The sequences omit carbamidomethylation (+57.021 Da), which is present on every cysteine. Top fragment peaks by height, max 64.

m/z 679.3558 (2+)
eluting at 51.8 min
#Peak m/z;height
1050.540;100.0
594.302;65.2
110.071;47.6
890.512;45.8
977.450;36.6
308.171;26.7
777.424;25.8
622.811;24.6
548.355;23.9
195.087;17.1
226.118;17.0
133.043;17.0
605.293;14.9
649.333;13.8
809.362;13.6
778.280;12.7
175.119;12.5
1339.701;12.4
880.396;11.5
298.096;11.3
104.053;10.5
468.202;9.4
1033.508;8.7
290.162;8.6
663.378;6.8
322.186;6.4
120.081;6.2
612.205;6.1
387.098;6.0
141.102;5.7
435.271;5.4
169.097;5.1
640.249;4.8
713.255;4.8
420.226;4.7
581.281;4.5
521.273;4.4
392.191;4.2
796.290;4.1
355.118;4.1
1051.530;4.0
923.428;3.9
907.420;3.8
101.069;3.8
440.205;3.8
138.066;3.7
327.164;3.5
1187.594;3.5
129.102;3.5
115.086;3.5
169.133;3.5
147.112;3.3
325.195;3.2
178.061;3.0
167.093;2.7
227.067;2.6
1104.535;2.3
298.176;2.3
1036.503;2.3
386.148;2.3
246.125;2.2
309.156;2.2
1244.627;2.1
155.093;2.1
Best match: IGHCLNDLLFR [0.99]
Modifications: only the fixed ones | Chemical formula: C60H96N18O16S | Theoretical neutral mass: 1356.6972 Da | Share of listed intensity explained: 66% | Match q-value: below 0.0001 | Protein match: ACT domain-containing protein (SMACR_08524, A0A8S8ZFD9) | Residues whose order the peaks leave open: none
Labelled peaks: y1 at 175.119; y2 at 322.186; y3 at 435.271; y4 at 548.355; y5 at 663.378; y6 at 777.424; y7 at 890.512; y8 at 1050.540; y9 at 1187.594; y9++ at 594.302; y10 at 1244.627; y10++ at 622.811; b3 at 308.171; b4 at 468.202; b5 at 581.281; b8 at 923.428; y8-NH3 at 1033.508; b3-H2O at 290.162; a4 at 440.205; int GH-CO at 167.093; int GH at 195.087; int HC at 298.096; int GHC at 355.118; imm. H at 110.071; imm. F at 120.081; imm. C(cam) at 133.043

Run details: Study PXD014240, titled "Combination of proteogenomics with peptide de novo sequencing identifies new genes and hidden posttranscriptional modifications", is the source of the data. Species of origin: Sordaria macrospora. The sample: strain: R19027 (wild type); genotype: wild type; genome: PRJNA391581; material: mycelium; time: 7 days; medium: BMM liquid medium; method: trypsin digestion, pH 8. Enzyme used for proteolysis: trypsin.